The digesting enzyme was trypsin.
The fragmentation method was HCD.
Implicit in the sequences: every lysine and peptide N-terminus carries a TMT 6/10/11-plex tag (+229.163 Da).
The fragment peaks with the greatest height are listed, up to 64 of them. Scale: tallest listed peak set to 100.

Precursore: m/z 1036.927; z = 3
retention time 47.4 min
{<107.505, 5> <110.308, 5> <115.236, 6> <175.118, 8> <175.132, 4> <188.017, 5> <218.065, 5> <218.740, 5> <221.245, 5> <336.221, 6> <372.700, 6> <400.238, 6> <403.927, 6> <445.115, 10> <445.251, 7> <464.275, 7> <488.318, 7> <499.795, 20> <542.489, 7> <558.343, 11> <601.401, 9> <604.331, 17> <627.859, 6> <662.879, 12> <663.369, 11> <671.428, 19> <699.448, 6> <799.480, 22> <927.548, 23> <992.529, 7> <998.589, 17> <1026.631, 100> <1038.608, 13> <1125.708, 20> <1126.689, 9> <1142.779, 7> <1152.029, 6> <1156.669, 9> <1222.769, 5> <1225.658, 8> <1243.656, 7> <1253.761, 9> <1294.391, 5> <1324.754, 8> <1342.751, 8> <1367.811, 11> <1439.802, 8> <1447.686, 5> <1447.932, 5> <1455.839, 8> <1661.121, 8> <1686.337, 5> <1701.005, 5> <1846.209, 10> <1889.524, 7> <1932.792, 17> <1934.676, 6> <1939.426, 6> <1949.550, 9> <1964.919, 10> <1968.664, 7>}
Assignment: SQILQQAGTSVLSQANQVPQTVLSLLR
Match confidence: 0.99
Also possible: none
PTMs: only the fixed ones
Molecular formula: C132[13C]4H235N38[15N]O43
Theoretical neutral mass: 3107.7506 Da
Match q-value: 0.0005
Observed mass: 3107.759 Da
Order not fixed by the main ion series: S1-I3, G8-T9, S10-V11, S13-A15, P19-V22, S24-L26
Assignments:
{<107.505, 5>[?] <110.308, 5>[?] <115.236, 6>[?] <175.118, 8>[y1] <175.132, 4>[?] <188.017, 5>[?] <218.065, 5>[?] <218.740, 5>[?] <221.245, 5>[?] <336.221, 6>[?] <372.700, 6>[?] <400.238, 6>[?] <403.927, 6>[?] <445.115, 10>[?] <445.251, 7>[?] <464.275, 7>[?] <488.318, 7>[y4] <499.795, 20>[?] <542.489, 7>[?] <558.343, 11>[b3] <601.401, 9>[y5] <604.331, 17>[?] <627.859, 6>[?] <662.879, 12>[?] <663.369, 11>[?] <671.428, 19>[b4] <699.448, 6>[?] <799.480, 22>[b5] <927.548, 23>[b6] <992.529, 7>[?] <998.589, 17>[b7] <1026.631, 100>[y9] <1038.608, 13>[?] <1125.708, 20>[y10] <1126.689, 9>[?] <1142.779, 7>[?] <1152.029, 6>[?] <1156.669, 9>[b9] <1222.769, 5>[?] <1225.658, 8>[b10-H2O] <1243.656, 7>[?] <1253.761, 9>[y11] <1294.391, 5>[?] <1324.754, 8>[b11-H2O] <1342.751, 8>[b11] <1367.811, 11>[y12] <1439.802, 8>[?] <1447.686, 5>[?] <1447.932, 5>[?] <1455.839, 8>[b12] <1661.121, 8>[?] <1686.337, 5>[?] <1701.005, 5>[?] <1846.209, 10>[?] <1889.524, 7>[?] <1932.792, 17>[?] <1934.676, 6>[?] <1939.426, 6>[?] <1949.550, 9>[?] <1964.919, 10>[?] <1968.664, 7>[?]}